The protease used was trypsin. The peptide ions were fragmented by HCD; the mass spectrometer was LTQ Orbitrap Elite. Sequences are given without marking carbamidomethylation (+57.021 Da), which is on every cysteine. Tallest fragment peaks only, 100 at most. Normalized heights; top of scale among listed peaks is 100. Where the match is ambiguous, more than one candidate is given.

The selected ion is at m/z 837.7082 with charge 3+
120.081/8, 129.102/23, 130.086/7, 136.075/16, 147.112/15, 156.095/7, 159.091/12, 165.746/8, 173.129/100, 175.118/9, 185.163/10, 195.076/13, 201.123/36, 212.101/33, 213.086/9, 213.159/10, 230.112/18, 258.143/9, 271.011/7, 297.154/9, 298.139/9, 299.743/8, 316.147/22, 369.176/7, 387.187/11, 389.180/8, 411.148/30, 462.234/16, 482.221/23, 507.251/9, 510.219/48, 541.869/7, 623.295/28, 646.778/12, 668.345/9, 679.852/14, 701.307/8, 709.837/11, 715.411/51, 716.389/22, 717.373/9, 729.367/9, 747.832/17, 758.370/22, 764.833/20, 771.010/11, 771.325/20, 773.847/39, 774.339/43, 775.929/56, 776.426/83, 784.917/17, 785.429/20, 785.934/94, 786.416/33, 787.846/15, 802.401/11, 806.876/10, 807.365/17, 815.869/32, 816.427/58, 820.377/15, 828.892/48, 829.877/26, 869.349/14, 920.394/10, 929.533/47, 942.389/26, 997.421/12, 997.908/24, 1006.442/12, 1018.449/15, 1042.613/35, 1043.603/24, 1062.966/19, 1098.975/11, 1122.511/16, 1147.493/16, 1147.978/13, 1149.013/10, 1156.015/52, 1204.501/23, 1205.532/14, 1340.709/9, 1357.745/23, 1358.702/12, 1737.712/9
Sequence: TVDALQFHEEHGEVCPAQ(deam)WEK
Certainty: 60%
Alternative assignments: TVDALQ(deam)FHEEHGEVCPAQWEK, probability 15%; other, probability 25%
Observed mass: 2510.103 Da
Labelled peaks for the first candidate: y1 (147.112), y3 (462.234), y8 (1018.449), y9 (1147.493), y10 (1204.501), y15++ (942.389), y16++ (1006.442), y17++ (1062.966), y19++ (1156.015), y20++ (1205.532), b2 (201.123), b3 (316.147), b4 (387.187), y1-H2O (129.102), y1-NH3 (130.086), y2-H2O (258.143), y16-H2O++ (997.421), y16-NH3++ (997.908), b3-H2O (298.139), b4-H2O (369.176), b7-NH3 (758.370), b14-H2O++ (787.846), a2 (173.129), imm(F) (120.081), imm(W) (159.091)